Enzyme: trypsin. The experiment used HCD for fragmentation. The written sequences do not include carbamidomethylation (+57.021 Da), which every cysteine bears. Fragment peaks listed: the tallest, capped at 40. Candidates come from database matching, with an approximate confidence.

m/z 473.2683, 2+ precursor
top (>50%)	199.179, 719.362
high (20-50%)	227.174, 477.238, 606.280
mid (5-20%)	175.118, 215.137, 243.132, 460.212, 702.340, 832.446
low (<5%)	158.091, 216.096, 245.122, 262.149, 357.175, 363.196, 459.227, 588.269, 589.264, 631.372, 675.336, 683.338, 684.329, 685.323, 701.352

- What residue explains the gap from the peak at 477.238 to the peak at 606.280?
  The observed gap, 129.042, agrees with the residue mass of glutamate (E), 129.043.

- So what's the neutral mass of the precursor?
  It is 944.522 Da, since (m/z − 1.00728) × 2 gives that value.

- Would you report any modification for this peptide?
  No, nothing to report.

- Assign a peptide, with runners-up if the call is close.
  {"LILENTSR": "99%"}

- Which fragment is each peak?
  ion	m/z
y1	175.12
y2	262.15
y3	363.20
y4	477.24
y5	606.28
y6	719.36
y7	832.45
b2	227.17
y1-17	158.09
y2-17	245.12
y4-18	459.23
y4-17	460.21
y5-18	588.27
y6-18	701.35
y6-17	702.34
a2	199.18
int LE-28	215.14
int NT	216.10
int LE	243.13
int LEN	357.18